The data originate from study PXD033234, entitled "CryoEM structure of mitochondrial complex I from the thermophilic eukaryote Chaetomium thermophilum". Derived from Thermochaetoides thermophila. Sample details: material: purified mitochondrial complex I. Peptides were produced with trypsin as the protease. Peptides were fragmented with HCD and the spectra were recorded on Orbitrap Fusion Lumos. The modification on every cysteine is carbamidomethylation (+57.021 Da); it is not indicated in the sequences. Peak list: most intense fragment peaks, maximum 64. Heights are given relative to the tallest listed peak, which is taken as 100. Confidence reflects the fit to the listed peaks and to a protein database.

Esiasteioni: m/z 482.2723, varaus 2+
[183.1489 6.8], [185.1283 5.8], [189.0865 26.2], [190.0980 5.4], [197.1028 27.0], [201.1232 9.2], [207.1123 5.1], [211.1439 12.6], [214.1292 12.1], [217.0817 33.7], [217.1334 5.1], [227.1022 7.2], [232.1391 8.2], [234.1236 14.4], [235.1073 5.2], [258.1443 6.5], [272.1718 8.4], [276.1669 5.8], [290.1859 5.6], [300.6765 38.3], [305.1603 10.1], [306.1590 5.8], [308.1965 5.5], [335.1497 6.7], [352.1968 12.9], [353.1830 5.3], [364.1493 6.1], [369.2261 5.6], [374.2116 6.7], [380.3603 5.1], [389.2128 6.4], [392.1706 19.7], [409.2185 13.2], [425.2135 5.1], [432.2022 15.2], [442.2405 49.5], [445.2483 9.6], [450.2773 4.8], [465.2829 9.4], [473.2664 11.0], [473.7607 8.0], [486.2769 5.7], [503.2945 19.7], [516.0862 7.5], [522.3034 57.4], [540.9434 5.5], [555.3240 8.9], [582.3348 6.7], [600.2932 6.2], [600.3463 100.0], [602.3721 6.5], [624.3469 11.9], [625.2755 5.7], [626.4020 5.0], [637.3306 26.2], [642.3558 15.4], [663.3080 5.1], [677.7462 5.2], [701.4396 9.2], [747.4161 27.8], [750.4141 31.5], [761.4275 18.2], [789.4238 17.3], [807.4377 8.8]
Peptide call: GRIDISFR, 99%
PTMs: none | Error: +0.3 ppm | Share of listed intensity explained: 38% | Backbone bonds with an ion: 6 of 7 | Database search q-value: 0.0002 | Protein match: Uncharacterized protein (CTHT_0002540, G0RZD1) | Location: 153-160 | Taxon: Chaetomium thermophilum | Neutral mass: 962.530 Da | Order not fixed by the main ion series: G1-R2
Ions assigned: 197.1028 = b2-NH3, 214.1292 = b2, 305.1603 = y2-NH3, 409.2185 = y3, 425.2135 = b4-NH3, 442.2405 = b4, 445.2483 = y7-NH3(2+), 473.2664 = prec-H2O(2+), 473.7607 = prec-NH3(2+), 522.3034 = y4, 555.3240 = b5, 624.3469 = b6-H2O, 637.3306 = y5, 642.3558 = b6, 750.4141 = y6, 761.4275 = a7, 789.4238 = b7
Further peaks fit a co-eluting peptide: SEFPTINR, charge 2, m/z 482.25; its peaks: 217.0817 = b2, 364.1493 = b3, 503.2945 = y4, 600.3463 = y5, 747.4161 = y6